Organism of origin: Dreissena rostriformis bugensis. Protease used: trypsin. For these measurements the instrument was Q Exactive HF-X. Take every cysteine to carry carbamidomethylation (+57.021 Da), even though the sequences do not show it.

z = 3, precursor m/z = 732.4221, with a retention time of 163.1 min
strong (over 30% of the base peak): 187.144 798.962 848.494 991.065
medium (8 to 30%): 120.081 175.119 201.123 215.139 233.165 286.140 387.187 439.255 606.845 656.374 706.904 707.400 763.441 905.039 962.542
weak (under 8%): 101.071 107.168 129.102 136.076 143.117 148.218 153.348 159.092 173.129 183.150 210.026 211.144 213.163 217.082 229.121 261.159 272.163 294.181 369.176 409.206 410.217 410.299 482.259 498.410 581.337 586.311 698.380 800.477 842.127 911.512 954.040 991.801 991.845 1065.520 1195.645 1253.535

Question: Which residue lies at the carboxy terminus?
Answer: Arginine, R.

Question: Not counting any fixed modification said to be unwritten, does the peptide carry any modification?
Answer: No modifications to list.

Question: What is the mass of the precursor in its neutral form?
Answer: First m/z − 1.00728, then × 3: 2194.244 Da.

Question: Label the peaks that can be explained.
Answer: 991.07 (y19^2), 187.14 (a2), 798.96 (y15^2), 848.49 (y16^2), 215.14 (b2), 905.04 (y17^2), 763.44 (y14^2), 707.40 (y13^2 M+1), 706.90 (y13^2), 175.12 (y1), 286.14 (int LGD), 201.12 (int TV), 606.85 (y11^2), 962.54 (y18^2), 387.19 (b4), 656.37 (y12^2), 482.26 (b5-H2O), 1195.65 (y11-NH3), 911.51 (y8-NH3), 369.18 (b4-H2O), 581.34 (b6-H2O), 173.13 (int TV-CO), 229.12 (int DL), 954.04 (y18-NH3^2), 698.38 (y13-NH3^2), 272.16 (b3)

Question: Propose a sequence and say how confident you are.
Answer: TLGDLVALTVGNLGENIALRR
Certainty: very high, 99%

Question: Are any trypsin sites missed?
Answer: 1: after R20.

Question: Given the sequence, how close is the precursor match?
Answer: +0.5 ppm, based on a calculated m/z of 732.4217.